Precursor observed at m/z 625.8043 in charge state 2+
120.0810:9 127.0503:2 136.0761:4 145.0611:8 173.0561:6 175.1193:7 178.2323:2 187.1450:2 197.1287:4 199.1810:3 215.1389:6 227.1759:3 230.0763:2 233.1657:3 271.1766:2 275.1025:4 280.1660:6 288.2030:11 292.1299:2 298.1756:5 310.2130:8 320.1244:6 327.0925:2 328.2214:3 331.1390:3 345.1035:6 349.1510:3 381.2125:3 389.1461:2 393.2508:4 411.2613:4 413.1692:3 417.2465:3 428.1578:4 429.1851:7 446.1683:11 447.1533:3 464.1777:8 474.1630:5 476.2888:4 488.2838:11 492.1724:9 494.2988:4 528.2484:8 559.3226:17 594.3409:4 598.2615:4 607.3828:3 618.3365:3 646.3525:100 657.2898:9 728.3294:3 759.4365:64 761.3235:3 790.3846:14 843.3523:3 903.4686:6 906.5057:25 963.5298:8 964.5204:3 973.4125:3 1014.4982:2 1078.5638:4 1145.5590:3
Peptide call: DGN[Deamidated]GFISAAELR (very high)
Modified residues: deamidation on N3 | Chemical formula: C53H83N15O20 | Calculated mass: 1249.5939 Da | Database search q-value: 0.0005 | Measured neutral mass: 1249.594 Da | Order not shown by the fragments: D1-G2
Peaks accounted for:
646.3525 → y6
759.4365 → y7
906.5057 → y8
559.3226 → y5
288.2030 → y2
488.2838 → y4
492.1724 → b5
120.0810 → imm(F)
145.0611 → a2
963.5298 → y9
464.1777 → a5
175.1193 → y1
320.1244 → internal-N[Deamidated]GF
173.0561 → b2
345.1035 → b4
474.1630 → b5-H2O
1078.5638 → y10
417.2465 → y3
327.0925 → b4-H2O
230.0763 → internal-GN[Deamidated]G
271.1766 → y2-NH3

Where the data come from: Organisms in this study: Spodoptera frugiperda and Trichoplusia ni. Sample details: strain: High Five; material: cells; extract: tryptic peptides, high pH reversed-phase prefractionated; method: MaxQuant Andromeda peak list, HCD FTMS. Peptides were produced with trypsin as the protease. The software merged each recognised isotope cluster into one peak at charge 1.